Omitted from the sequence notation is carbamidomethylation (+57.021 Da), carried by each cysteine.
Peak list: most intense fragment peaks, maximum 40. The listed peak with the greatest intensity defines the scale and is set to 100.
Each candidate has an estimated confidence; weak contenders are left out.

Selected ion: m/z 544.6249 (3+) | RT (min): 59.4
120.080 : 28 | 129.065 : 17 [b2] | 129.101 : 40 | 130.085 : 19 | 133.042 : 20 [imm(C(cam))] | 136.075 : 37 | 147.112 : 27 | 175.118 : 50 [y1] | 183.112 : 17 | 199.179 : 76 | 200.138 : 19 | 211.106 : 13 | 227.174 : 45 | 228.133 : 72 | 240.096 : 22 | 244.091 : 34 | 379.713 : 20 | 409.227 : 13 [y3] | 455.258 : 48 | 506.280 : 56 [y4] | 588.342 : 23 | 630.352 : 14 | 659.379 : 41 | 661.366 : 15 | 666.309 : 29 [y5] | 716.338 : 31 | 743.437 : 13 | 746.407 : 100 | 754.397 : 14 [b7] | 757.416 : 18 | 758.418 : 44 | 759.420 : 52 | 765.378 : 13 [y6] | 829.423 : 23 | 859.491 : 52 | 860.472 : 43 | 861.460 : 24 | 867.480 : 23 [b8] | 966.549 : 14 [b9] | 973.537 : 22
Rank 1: AGMQRPLLVCPPHR (99%)
Mods: only the fixed ones
Monoisotopic mass: 1630.8548 Da
Matched intensity: 19%
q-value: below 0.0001
From protein: Zgc:152830 (zgc:152830, A0A671U9K6)

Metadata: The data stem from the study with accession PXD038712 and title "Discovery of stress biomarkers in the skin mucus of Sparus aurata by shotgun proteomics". The sample was sourced from Sparus aurata. Recorded for this sample: material: skin mucus; treatment: hypoxia. Proteins were cut into peptides with trypsin. Note that the instrument was Q Exactive.